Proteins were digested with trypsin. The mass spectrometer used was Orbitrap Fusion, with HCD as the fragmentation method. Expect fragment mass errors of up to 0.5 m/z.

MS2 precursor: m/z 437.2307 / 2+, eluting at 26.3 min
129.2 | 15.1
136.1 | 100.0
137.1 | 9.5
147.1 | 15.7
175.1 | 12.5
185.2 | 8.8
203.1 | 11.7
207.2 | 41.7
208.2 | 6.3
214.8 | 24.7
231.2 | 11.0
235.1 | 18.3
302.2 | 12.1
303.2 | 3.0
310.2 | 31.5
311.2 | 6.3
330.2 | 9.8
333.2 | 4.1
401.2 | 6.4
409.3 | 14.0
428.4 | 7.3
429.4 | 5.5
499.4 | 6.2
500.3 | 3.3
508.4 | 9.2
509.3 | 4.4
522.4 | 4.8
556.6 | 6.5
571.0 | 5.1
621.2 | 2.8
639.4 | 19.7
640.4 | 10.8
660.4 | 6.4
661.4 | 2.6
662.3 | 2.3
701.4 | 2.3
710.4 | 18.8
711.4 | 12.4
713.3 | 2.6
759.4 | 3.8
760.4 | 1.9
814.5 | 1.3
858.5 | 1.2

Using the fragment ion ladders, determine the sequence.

Precursor at m/z 437.2307 and 2+, hence neutral mass 872.447 Da.

y series, read from the C-terminus, beginning at water plus a proton (19.018):
y1 147.1: +128.1 = K/Q
y2 310.2: +163.1 = Y
y3 409.3: +99.1 = V
y4 508.4: +99.1 = V
y5 639.4: +131.0 = M
y6 710.4: +71.0 = A
What is left from the last y ion to MH+: 163.1 = Y

Answer: the peptide is YAMVVYK, with calculated mass 872.447 Da. Telling K from Q takes more than these masses.

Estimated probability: 0.99
Peak identities: y1-H2O 129.2; y1 147.1; a2 207.2; b2 235.1; y2 310.2; y3 409.3; precursor-H2O 2+ 428.4; y4 508.4; y5 639.4; y5 M+1 640.4; y6 710.4